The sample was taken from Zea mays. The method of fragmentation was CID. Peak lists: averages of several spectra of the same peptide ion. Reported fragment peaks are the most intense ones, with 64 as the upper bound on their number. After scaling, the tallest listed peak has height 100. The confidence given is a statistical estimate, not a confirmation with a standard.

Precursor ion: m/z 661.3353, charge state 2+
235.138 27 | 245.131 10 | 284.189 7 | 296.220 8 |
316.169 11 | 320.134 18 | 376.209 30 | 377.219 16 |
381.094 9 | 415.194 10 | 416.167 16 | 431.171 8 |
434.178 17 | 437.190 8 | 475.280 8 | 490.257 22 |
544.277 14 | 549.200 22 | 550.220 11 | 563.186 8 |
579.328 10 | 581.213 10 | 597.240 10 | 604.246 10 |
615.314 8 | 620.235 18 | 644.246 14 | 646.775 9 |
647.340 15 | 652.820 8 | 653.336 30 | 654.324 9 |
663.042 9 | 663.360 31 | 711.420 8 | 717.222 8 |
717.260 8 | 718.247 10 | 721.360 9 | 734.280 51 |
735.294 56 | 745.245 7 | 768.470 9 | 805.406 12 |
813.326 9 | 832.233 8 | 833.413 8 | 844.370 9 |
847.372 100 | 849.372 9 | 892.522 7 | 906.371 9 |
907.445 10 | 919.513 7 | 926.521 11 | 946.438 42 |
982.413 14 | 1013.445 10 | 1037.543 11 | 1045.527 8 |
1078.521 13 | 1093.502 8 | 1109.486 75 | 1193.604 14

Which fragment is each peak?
{"y4": 434.18, "y5 +D": 549.20, "y6 +A": 620.24, "y7 +N": 734.28, "y8 +L": 847.37, "y9 +V": 946.44, "y10 +Y": 1109.49, "b3 +IVY": 376.21, "b4 +V": 475.28, "y4-H2O": 416.17, "y7-NH3": 717.26, "precursor-NH3++": 652.82, "int. YVLN": 490.26, "b3 M+1": 377.22}

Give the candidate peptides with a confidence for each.
  IVYVLNADDDGK 99%

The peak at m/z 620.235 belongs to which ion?
Ion y6 is the peak at m/z 620.235: the last 6 residues (ADDDGK), charge 1+.

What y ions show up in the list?
y4, y5, y6, y7, y8, y9 and y10.

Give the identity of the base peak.
That peak, m/z 847.372, is y8: the last 8 residues (LNADDDGK), charge 1+.